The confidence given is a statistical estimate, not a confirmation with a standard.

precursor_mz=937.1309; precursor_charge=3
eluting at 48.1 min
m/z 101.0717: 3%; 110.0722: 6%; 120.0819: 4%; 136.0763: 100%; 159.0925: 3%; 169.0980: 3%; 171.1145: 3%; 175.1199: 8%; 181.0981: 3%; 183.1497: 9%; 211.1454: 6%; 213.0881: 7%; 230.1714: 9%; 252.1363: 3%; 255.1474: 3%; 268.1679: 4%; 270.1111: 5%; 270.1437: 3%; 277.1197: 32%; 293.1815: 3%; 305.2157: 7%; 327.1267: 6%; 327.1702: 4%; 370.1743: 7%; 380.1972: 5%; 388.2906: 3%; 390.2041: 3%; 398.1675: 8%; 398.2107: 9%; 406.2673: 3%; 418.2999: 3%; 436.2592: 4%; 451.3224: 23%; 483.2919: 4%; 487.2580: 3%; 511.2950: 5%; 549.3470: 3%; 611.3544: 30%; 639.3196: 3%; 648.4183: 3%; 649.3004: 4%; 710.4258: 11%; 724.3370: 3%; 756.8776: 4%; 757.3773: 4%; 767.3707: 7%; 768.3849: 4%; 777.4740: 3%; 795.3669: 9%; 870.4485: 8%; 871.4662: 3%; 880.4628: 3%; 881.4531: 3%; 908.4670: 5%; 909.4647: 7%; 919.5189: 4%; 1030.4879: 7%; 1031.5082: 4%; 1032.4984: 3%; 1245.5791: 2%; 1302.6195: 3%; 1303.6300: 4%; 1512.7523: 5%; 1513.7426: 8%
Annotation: 451.3224 [y(1)], 611.3544 [y(2)], 710.4258 [y(3)], 870.4485 [y(4)], 1030.4879 [y(5)], 1245.5791 [y(7)], 756.8776 [y(10)(2+)], 277.1197 [b(2)], 390.2041 [b(3)], 487.2580 [b(4)], 169.0980 [int. AP], 171.1145 [int. LG], 183.1497 [int. IP-CO], 211.1454 [int. IP], 213.0881 [int. PD], 268.1679 [int. PLG], 270.1111 [int. PDG], 327.1702 [int. GAPT], 398.1675 [int. PDGGA], 101.0717 [Imm-Q], 136.0763 [Imm-Y], 305.2157 [intact tag], 757.3773 [y(10)(2+)+i]
Possible sequences:
* (+42.01)-AYIPDGGAPTAGAIPLGSQC(+57.02)C(+57.02)VC(+57.02)K(+304.21) (very likely)
Modifications: acetylation on the N-terminus, carbamidomethylation on C20, carbamidomethylation on C21, carbamidomethylation on C23 and a TMTpro tag on K24; Chemical formula: C114[13C]7H194N30[15N]2O38S3; Calculated mass: 2808.3569 Da; Error: +5.0 ppm; Share of listed intensity explained: 61%; Bonds covered: 10 of 23; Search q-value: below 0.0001; Protein match: Copine-2 (Cpne2, P59108); Residues: 2-25; Precursor neutral mass: 2808.371 Da

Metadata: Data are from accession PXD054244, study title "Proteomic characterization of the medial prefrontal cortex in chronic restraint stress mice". The biological material was derived from Mus musculus. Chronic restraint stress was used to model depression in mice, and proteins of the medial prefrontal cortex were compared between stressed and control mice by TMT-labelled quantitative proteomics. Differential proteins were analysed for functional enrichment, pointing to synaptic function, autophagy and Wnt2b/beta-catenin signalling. Sample conditions: material: medial prefrontal cortex. Proteins were digested with trypsin. The spectra were recorded on Orbitrap Fusion Lumos.